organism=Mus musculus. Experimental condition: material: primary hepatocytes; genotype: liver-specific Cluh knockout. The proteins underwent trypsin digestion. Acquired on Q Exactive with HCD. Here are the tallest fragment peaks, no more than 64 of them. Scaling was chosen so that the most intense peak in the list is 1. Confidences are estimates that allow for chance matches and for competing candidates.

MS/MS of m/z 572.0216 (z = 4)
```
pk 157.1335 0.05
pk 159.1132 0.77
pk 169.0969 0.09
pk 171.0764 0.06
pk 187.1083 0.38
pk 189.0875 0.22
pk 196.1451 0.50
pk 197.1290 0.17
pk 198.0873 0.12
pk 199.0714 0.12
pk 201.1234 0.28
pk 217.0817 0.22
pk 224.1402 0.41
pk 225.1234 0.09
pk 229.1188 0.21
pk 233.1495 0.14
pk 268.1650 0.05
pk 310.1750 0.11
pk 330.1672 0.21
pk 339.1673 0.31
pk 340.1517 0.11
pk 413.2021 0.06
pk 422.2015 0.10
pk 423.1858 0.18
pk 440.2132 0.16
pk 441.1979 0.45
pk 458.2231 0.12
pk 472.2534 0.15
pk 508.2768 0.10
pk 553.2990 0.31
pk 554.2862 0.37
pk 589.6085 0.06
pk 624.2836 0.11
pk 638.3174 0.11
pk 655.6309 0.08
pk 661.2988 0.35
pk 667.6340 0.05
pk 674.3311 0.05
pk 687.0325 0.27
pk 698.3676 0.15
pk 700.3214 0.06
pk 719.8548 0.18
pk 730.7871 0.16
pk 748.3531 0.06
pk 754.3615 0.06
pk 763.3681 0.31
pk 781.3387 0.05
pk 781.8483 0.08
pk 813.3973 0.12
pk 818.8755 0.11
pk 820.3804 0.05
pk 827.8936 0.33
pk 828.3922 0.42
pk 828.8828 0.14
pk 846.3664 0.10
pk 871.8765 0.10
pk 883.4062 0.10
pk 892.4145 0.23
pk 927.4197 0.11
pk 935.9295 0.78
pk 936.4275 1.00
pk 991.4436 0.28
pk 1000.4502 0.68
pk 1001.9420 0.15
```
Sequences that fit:
* VSVESEESYSHWQRRDYK	near certain
Mods: none; Precursor error: +2.8 ppm; Share of listed intensity explained: 46%; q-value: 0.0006; Species: Mus musculus; Measured neutral mass: 2284.057 Da; Residues the ladder does not order: V1-S2, S10-D16, Y17-K18
Assignments:
```
pk 157.1335 0.05 n/a
pk 159.1132 0.77 a2+
pk 169.0969 0.09 b2-H2O+
pk 171.0764 0.06 n/a
pk 187.1083 0.38 b2+
pk 189.0875 0.22 n/a
pk 196.1451 0.50 n/a
pk 197.1290 0.17 n/a
pk 198.0873 0.12 n/a
pk 199.0714 0.12 n/a
pk 201.1234 0.28 n/a
pk 217.0817 0.22 n/a
pk 224.1402 0.41 n/a
pk 225.1234 0.09 n/a
pk 229.1188 0.21 n/a
pk 233.1495 0.14 n/a
pk 268.1650 0.05 b3-H2O+
pk 310.1750 0.11 y2+
pk 330.1672 0.21 n/a
pk 339.1673 0.31 n/a
pk 340.1517 0.11 n/a
pk 413.2021 0.06 n/a
pk 422.2015 0.10 n/a
pk 423.1858 0.18 n/a
pk 440.2132 0.16 n/a
pk 441.1979 0.45 n/a
pk 458.2231 0.12 n/a
pk 472.2534 0.15 n/a
pk 508.2768 0.10 n/a
pk 553.2990 0.31 n/a
pk 554.2862 0.37 n/a
pk 589.6085 0.06 n/a
pk 624.2836 0.11 y14+++
pk 638.3174 0.11 y9++
pk 655.6309 0.08 n/a
pk 661.2988 0.35 n/a
pk 667.6340 0.05 n/a
pk 674.3311 0.05 n/a
pk 687.0325 0.27 n/a
pk 698.3676 0.15 n/a
pk 700.3214 0.06 y16+++
pk 719.8548 0.18 y10++
pk 730.7871 0.16 n/a
pk 748.3531 0.06 n/a
pk 754.3615 0.06 y11-H2O++
pk 763.3681 0.31 y11++
pk 781.3387 0.05 n/a
pk 781.8483 0.08 n/a
pk 813.3973 0.12 n/a
pk 818.8755 0.11 y12-H2O++
pk 820.3804 0.05 n/a
pk 827.8936 0.33 y12++
pk 828.3922 0.42 y12++ iso1
pk 828.8828 0.14 n/a
pk 846.3664 0.10 n/a
pk 871.8765 0.10 n/a
pk 883.4062 0.10 y13-H2O++
pk 892.4145 0.23 y13++
pk 927.4197 0.11 y14-NH3++
pk 935.9295 0.78 y14++
pk 936.4275 1.00 y14++ iso1
pk 991.4436 0.28 y15-H2O++
pk 1000.4502 0.68 y15++
pk 1001.9420 0.15 n/a
```